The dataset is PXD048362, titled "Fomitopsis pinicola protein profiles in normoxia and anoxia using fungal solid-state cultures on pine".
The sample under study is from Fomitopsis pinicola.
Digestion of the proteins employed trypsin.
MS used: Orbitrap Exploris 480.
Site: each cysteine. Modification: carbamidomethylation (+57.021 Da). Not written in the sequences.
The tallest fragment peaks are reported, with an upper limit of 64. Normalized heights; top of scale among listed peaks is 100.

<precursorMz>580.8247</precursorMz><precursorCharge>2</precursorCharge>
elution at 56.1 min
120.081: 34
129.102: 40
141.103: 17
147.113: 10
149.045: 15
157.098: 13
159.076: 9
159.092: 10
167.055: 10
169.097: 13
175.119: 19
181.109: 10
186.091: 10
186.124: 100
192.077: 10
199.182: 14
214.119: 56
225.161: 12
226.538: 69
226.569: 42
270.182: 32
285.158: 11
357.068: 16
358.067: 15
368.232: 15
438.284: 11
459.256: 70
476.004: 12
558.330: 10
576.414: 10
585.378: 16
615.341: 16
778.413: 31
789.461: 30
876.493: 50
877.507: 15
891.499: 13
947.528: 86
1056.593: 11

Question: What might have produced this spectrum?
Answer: NVASGFTVPIR, 0.99

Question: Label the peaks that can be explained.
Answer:
| m/z | ion |
|---|---|
| 175.119 | y1+ |
| 585.378 | y5+ |
| 789.461 | y7+ |
| 876.493 | y8+ |
| 947.528 | y9+ |
| 214.119 | b2+ |
| 285.158 | b3+ |
| 368.232 | y3-NH3+ |
| 186.124 | a2+ |
| 159.076 | int. AS |
| 120.081 | Imm-F |